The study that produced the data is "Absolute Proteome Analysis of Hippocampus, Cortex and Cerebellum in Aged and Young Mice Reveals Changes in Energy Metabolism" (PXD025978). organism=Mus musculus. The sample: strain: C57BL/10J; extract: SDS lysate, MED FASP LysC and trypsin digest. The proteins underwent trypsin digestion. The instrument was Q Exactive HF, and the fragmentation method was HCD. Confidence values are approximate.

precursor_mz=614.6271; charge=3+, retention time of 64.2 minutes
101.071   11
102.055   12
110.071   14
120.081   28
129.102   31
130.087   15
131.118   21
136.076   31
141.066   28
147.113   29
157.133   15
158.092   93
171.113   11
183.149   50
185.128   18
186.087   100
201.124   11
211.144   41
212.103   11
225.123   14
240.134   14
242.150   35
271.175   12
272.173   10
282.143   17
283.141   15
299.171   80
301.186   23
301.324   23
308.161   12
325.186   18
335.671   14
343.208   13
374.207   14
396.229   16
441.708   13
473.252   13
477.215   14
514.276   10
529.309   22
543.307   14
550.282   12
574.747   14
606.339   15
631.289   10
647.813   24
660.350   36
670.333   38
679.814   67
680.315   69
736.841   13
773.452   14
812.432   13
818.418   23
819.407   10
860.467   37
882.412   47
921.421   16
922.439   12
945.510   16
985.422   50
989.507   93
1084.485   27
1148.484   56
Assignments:
* 147.113 = y1 +K
* 670.333 = y5
* 335.671 = y5^2+
* 882.412 = y7 +PD
* 441.708 = y7^2+
* 985.422 = y8 +C
* 1148.484 = y9 +Y
* 574.747 = y9^2+
* 631.289 = y10^2+ +L
* 679.814 = y11^2+ +P
* 736.841 = y12^2+ +N
* 186.087 = b2 +NA
* 299.171 = b3 +L
* 129.102 = y1-H2O
* 130.087 = y1-NH3
* 606.339 = y5-CH4SO
* 818.418 = y7-CH4SO
* 921.421 = y8-CH4SO
* 1084.485 = y9-CH4SO
* 647.813 = y11-CH4SO^2+
* 282.143 = b3-NH3
* 158.092 = a2
* 271.175 = a3
* 157.133 = int AL-CO
* 183.149 = int PL-CO
* 185.128 = int AL
* 211.144 = int PL
* 212.103 = int NP
* 283.141 = int ANP
* 325.186 = int NPL
* 374.207 = int PLY
* 477.215 = int PLYC
* 136.076 = imm Y
* 680.315 = y11^2+ isotope
Sequence: NALANPLYCPDYRM[Oxidation]GK
Probability: 99%
Close rivals: none close
Calculated monoisotopic mass: 1840.8600 Da; Error: -0.3 ppm; Intensity explained: 65%; Backbone bonds with an ion: 10 of 15; Source protein: Cytochrome b-c1 complex subunit 2, mitochondrial (Uqcrc2, Q9DB77); Position in protein: 184-199; Neutral mass: 1840.859 Da; Order not shown by the fragments: N1-A2, P10-D11, Y12-G15